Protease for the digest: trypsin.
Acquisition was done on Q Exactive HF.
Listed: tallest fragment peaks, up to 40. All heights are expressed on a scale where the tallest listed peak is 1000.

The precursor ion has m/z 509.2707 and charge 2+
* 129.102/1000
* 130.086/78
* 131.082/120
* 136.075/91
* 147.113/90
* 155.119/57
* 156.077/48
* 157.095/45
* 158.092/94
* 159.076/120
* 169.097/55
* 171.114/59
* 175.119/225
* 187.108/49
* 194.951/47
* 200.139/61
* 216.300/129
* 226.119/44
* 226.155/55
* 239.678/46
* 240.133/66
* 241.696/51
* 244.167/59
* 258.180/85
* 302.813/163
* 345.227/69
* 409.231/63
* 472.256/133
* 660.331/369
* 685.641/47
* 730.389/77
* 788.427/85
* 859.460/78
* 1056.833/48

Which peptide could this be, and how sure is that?
SAAKGEEIGR (almost certain)

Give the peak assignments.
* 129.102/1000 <?>
* 130.086/78 <?>
* 131.082/120 <a2>
* 136.075/91 <?>
* 147.113/90 <?>
* 155.119/57 <?>
* 156.077/48 <?>
* 157.095/45 <?>
* 158.092/94 <y1-NH3>
* 159.076/120 <b2>
* 169.097/55 <?>
* 171.114/59 <?>
* 175.119/225 <y1>
* 187.108/49 <?>
* 194.951/47 <?>
* 200.139/61 <?>
* 216.300/129 <?>
* 226.119/44 <?>
* 226.155/55 <?>
* 239.678/46 <?>
* 240.133/66 <?>
* 241.696/51 <?>
* 244.167/59 <?>
* 258.180/85 <?>
* 302.813/163 <?>
* 345.227/69 <y3>
* 409.231/63 <?>
* 472.256/133 <?>
* 660.331/369 <y6>
* 685.641/47 <?>
* 730.389/77 <?>
* 788.427/85 <y7>
* 859.460/78 <y8>
* 1056.833/48 <?>